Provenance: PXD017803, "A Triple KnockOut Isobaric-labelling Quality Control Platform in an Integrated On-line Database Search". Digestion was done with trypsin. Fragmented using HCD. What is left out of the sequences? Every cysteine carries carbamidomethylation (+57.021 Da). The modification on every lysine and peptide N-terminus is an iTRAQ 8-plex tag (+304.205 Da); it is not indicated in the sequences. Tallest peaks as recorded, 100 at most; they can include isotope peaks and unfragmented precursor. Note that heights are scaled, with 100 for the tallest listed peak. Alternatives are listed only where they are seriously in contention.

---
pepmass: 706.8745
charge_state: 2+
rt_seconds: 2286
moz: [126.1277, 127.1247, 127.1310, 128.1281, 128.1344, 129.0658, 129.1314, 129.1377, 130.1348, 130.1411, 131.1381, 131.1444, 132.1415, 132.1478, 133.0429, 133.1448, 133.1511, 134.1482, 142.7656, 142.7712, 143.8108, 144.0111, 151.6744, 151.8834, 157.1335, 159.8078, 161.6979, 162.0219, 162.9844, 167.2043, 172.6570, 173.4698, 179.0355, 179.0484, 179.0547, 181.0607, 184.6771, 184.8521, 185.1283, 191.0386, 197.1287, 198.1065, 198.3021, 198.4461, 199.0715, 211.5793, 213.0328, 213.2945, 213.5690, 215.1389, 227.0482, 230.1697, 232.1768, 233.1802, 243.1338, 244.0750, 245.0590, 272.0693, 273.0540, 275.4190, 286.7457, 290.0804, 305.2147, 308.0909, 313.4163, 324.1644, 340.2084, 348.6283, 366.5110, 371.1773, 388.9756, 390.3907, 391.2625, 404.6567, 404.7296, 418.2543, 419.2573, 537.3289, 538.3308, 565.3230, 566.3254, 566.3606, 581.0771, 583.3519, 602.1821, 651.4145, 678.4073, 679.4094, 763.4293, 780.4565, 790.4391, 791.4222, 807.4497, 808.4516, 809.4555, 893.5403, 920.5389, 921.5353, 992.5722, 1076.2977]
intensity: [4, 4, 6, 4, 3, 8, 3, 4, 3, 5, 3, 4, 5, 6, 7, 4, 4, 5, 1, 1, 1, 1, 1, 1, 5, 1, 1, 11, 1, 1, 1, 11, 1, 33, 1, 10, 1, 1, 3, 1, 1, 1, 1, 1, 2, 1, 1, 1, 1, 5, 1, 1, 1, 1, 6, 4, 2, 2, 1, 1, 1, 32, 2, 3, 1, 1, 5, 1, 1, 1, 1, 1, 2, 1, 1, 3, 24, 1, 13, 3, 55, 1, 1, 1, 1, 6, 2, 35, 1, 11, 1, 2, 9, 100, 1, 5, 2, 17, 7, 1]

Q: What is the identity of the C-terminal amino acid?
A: C (cysteine).

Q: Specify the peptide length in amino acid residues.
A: Residues: 9.

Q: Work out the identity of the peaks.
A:
179.0484 y1 +C
308.0909 y2 +E
419.2573 b1 +N
566.3254 b2 +F
679.4094 b3 +L
808.4516 b4 +E
921.5353 b5 +L
992.5722 b6 +A
290.0804 y2-H2O
790.4391 b4-H2O
791.4222 b4-NH3
391.2625 a1
538.3308 a2
651.4145 a3
780.4565 a4
893.5403 a5
157.1335 internal-LA-CO
185.1283 internal-LA
215.1389 internal-LE-CO
243.1338 internal-LE
133.0429 imm(C(cam))
305.2147 whole tag
809.4555 b4 isotope

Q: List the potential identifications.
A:
1) NFLELAIEC (0.99)